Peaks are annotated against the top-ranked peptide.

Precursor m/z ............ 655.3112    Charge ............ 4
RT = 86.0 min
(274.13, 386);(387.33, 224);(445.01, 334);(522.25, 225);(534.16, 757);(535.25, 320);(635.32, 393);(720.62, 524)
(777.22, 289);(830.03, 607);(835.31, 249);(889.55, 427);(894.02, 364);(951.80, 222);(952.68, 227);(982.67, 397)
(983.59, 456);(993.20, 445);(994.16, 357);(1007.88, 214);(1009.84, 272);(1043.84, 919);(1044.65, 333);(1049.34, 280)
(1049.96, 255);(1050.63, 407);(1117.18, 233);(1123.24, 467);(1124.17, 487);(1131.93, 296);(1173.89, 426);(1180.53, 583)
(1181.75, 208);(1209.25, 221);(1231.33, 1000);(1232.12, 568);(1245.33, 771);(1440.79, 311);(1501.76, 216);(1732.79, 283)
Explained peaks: 274.13 z2 +DR; 387.33 z3 +I; 534.16 z4 +F; 635.32 z5 +T; 720.62 z12++; 777.22 z13++ +L; 894.02 z15++ +SM[Oxidation]; 951.80 z16++ +D; 1049.34 z18++ +VP; 1123.24 z19++ +M[Oxidation]; 830.03 z21+++ +LE; 522.25 c4; 1180.53 c10; 1501.76 c13 +HPS; 993.20 c17++; 1043.84 c18++ +T; 1117.18 c19++ +F; 1173.89 c20++ +I; 1231.33 c21++ +D
Interpretation: DLEM[Oxidation]VPDSM[Oxidation]LHPSTERPTFIDR - firm
Mods: oxidation on M4 and oxidation on M9 | Formula: C111H176N30O39S2 | Calculated monoisotopic mass: 2617.2152 Da | Mass error: +0.2 ppm | Cleavages seen: 13 of 21 | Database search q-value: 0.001 | Protein's organism: Mus musculus | Order not shown by the fragments: L2-E3, V5-P6, S8-M9, H11-S13, T14-P17

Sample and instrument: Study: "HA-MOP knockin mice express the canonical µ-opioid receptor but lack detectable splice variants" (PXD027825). This one is from Mus musculus. Experimental condition: material: brain HA immunoprecipitate, HA-MOP gel band; genotype: HA-MOP knock-in (HA-tagged Oprm1); treatment: morphine; dose: 30 mg/kg i.p; time: 30 min; extract: anti-HA immunoprecipitation, in-gel tryptic digest. Digestion: trypsin. MS2 spectra: ETD, acquired on LTQ Orbitrap Velos. Expect fragment mass errors of up to 0.5 m/z.